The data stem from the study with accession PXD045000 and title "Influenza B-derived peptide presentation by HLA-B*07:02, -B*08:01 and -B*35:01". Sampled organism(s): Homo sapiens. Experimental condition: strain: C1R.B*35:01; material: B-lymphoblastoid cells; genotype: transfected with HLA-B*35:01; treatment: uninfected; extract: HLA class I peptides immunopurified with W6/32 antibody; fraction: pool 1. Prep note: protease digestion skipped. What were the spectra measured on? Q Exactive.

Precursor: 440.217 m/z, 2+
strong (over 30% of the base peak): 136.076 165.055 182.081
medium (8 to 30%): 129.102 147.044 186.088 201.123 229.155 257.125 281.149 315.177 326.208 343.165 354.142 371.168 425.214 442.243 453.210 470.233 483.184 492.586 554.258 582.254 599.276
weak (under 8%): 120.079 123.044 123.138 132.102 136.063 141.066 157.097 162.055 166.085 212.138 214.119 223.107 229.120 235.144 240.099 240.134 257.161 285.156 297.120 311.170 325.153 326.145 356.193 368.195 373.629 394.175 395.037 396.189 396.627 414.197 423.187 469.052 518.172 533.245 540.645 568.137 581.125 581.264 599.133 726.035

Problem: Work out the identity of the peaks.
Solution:
182.081: y1
281.149: y2
186.088: b2
257.125: b3
371.168: b5
470.233: b6
599.276: b7
240.099: b3-NH3
297.120: b4-NH3
354.142: b5-NH3
453.210: b6-NH3
581.264: b7-H2O
582.254: b7-NH3
442.243: a6
129.102: int GV-CO
157.097: int GV
201.123: int VE-CO
214.119: int GGV
229.120: int VE
285.156: int AGGV
136.076: imm Y

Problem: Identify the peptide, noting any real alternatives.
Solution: NAAGGVEVY
Match probability: 98%